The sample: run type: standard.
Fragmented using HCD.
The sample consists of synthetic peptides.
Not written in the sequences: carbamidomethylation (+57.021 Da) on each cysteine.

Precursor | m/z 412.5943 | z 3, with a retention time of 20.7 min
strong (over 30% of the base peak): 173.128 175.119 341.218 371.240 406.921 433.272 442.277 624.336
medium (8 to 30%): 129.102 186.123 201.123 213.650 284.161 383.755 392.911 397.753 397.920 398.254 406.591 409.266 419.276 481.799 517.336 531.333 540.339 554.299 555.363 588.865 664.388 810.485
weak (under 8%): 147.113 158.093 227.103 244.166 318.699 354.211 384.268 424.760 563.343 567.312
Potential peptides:
1. RLRPGTLAPVR, probability 0.99
PTMs: none
Elemental formula: C54H98N20O13
Calculated mass: 1234.7622 Da
Matched intensity: 46%
Stretches of unproven order: L2-R3, P4-T6
Labelled peaks:
y(1)-NH3	158.093
y(1)	175.119
y(3)(2+)	186.123
b(3)(2+)	213.650
y(3)-NH3	354.211
y(3)	371.240
b(7)(2+)	397.753
precursor-H2O(3+)	406.591
precursor-NH3(3+)	406.921
b(3)-NH3	409.266
b(8)-NH3(2+)	424.760
b(8)(2+)	433.272
y(4)	442.277
b(9)(2+)	481.799
b(10)(2+)	531.333
y(10)(2+)	540.339
y(5)	555.363
b(5)-NH3	563.343
b(6)-NH3	664.388
y(8)	810.485